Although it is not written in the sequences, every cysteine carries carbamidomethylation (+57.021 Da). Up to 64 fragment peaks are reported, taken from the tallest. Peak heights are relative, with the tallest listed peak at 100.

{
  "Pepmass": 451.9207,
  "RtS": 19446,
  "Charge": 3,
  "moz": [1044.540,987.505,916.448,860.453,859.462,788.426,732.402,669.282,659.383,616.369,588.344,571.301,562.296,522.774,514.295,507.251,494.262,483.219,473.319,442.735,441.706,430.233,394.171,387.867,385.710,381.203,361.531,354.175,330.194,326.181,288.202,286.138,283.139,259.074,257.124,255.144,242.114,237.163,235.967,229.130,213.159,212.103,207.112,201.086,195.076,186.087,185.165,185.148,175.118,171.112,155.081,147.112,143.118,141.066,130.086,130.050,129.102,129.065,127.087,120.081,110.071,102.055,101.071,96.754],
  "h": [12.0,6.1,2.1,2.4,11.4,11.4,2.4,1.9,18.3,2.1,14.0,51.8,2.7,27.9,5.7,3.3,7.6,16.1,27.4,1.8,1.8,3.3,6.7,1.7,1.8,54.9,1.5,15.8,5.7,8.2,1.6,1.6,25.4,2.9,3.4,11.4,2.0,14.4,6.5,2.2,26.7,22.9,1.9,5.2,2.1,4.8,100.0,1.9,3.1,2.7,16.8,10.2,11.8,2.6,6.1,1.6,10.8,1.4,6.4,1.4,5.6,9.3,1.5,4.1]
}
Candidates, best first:
  VIPGGAAEADGRLK, confident
PTMs: none
Formula: C58H100N18O19
Error: -0.7 ppm
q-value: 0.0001
Peak assignments:
147.11 → y1
473.32 → y4
237.16 → y4^2
588.34 → y5
659.38 → y6
330.19 → y6^2
788.43 → y7
859.46 → y8
430.23 → y8^2
494.26 → y10^2
1044.54 → y11
522.77 → y11^2
571.30 → y12^2
381.20 → y12^3
213.16 → b2
129.10 → y1-H2O
130.09 → y1-NH3
385.71 → y7-H2O^2
562.30 → y12-H2O^2
185.17 → a2
101.07 → internal GA-CO
127.09 → internal PG-CO
129.07 → internal GA
155.08 → internal PG
186.09 → internal GGA
201.09 → internal AE
212.10 → internal PGG
257.12 → internal GGAA
283.14 → internal PGGA
354.18 → internal PGGAA
483.22 → internal PGGAAE
102.06 → immonium E

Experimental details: The sample comes from Trichoplax sp. H2. Cleavage enzyme: trypsin. How were the spectra acquired? On Q Exactive, using HCD.